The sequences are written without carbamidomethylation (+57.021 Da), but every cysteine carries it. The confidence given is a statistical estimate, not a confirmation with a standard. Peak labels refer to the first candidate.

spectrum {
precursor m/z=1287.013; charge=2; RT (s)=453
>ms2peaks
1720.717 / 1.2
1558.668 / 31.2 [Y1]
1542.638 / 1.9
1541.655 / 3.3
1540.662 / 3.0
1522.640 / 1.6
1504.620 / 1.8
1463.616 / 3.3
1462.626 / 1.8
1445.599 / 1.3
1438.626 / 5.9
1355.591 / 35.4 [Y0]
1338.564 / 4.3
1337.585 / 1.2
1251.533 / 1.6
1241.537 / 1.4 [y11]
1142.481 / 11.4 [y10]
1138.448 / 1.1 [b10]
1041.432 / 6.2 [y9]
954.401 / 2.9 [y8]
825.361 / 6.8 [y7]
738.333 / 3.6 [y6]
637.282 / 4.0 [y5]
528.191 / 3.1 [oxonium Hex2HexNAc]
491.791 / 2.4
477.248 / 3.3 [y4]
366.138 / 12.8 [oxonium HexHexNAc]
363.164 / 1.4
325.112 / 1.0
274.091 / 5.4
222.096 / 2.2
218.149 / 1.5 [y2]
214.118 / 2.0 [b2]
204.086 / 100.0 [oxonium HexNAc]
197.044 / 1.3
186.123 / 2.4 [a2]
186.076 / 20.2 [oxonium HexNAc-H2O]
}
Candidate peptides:
  N(HexNAc2Hex5)VTSESTCCVAK selected as M+1: 90%
PTMs: an N-glycan of composition HexNAc2Hex5 on N1 | Calculated monoisotopic mass: 2571.0086 Da | Explained intensity: 84% | Bonds covered: 9 of 11 | Protein: Glycoprotein hormones alpha chain (CGA, P01215) | Location: 76-87 | Protein's organism: Homo sapiens | Observed mass: 2572.011 Da (M+1 peak) | Residues whose order the peaks leave open: C9-V10, A11-K12

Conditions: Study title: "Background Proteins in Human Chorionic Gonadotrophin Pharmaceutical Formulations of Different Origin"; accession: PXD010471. The origin of the sample is Homo sapiens. The protease used was trypsin. How were the spectra acquired? On Q Exactive, using HCD.